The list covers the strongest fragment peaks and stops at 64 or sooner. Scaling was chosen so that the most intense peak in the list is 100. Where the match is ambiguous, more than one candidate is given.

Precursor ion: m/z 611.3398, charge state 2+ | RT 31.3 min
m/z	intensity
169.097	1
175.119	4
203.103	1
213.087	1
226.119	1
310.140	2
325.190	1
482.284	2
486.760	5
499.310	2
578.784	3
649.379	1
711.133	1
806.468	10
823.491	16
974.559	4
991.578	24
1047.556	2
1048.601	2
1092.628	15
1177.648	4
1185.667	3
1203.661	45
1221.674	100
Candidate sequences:
- ETPAPQVPARR | very strong
Elemental formula: C52H88N18O16 | Precursor mass error: +2.0 ppm | Share of listed intensity explained: 74% | Backbone bonds with an ion: 5 of 10 | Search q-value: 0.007 | Protein match: ProSAAS (PCSK1N, Q9UHG2) | Measured neutral mass: 1220.665 Da
Annotated peaks:
169.097	1	n/a
175.119	4	y1
203.103	1	a2
213.087	1	b2-H2O
226.119	1	n/a
310.140	2	b3-H2O
325.190	1	n/a
482.284	2	y4-NH3
486.760	5	n/a
499.310	2	y4
578.784	3	n/a
649.379	1	internal PQVPAR
711.133	1	n/a
806.468	10	y7-NH3
823.491	16	y7
974.559	4	y9-NH3
991.578	24	y9
1047.556	2	b10
1048.601	2	n/a
1092.628	15	y10
1177.648	4	n/a
1185.667	3	n/a
1203.661	45	n/a
1221.674	100	parent

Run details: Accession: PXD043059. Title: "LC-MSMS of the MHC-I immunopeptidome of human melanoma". The sample comes from Homo sapiens. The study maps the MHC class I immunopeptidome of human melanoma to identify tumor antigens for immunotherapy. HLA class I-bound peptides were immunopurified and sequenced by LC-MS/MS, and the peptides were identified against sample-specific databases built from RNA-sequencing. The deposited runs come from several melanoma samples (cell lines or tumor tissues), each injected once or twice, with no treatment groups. Conditions of this sample: extract: MHC class I immunoprecipitated peptides. These are peptides measured without any protease digest. Measurements were performed with orbitrap as the instrument.